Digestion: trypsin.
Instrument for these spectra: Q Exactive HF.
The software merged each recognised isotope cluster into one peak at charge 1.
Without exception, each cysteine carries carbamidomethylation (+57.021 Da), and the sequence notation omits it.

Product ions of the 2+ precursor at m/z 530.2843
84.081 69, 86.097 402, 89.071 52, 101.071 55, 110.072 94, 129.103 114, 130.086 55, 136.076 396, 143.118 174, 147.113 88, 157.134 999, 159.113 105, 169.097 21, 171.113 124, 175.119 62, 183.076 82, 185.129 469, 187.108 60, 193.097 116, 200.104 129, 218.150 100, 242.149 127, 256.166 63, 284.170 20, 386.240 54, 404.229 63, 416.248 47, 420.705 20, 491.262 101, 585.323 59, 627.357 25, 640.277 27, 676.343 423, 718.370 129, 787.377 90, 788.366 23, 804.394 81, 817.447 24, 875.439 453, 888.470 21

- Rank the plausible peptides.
  1) AIAQGQSWAK (confident, 99%)

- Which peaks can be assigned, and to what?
  K-NH3 immonium at 84.08; L/I immonium at 86.10; Q immonium at 101.07; y1-H2O+ at 129.10; y1-NH3+ at 130.09; y1+ at 147.11; a2+ at 157.13; b2+ at 185.13; internal AQ at 200.10; y2+ at 218.15; b3+ at 256.17; y3+ at 404.23; y4+ at 491.26; y6+ at 676.34; y7-NH3+ at 787.38; y7+ at 804.39; y8+ at 875.44